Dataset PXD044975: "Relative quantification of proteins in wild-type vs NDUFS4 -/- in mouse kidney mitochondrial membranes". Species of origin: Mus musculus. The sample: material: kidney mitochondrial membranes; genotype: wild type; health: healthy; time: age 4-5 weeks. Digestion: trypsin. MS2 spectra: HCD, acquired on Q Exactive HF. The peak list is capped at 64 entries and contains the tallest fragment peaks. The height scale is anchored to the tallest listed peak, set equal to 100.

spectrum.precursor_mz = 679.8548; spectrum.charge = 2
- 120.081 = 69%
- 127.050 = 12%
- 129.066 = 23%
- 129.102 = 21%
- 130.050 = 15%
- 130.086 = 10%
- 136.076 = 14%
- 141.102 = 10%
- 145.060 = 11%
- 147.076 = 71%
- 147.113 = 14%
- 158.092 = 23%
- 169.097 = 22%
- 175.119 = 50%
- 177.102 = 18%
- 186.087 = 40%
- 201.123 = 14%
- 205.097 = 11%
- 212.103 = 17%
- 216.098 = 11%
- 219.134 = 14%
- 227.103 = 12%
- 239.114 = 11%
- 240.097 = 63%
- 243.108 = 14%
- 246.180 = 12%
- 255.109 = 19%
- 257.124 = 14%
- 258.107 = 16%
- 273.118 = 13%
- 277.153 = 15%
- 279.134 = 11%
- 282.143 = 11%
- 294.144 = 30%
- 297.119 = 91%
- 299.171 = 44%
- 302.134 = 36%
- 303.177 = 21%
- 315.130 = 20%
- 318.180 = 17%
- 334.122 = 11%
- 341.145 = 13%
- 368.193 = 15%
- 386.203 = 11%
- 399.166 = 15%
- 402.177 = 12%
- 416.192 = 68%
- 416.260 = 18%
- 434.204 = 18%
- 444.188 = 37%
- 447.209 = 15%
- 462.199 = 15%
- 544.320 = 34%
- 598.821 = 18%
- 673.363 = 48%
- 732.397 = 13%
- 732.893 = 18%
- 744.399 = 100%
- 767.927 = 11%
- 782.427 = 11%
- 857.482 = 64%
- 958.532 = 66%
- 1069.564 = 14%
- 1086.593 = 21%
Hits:
* GSQQTLAEQLQR, very strong
Modified residues: none
Elemental formula: C55H95N19O21
Theoretical neutral mass: 1357.6950 Da
Mass error: +0.0 ppm
Cleavages seen: 10 of 11
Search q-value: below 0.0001
Organism: Mus musculus
Neutral mass: 1357.695 Da
Order taken from the database: G1-S2
Fragment ions: 175.12 y1; 303.18 y2; 416.26 y3; 544.32 y4; 673.36 y5; 744.40 y6; 857.48 y7; 958.53 y8; 1086.59 y9; 145.06 b2; 273.12 b3; 158.09 y1-NH3; 1069.56 y9-NH3; 598.82 y10-H2O 2+; 127.05 b2-H2O; 255.11 b3-H2O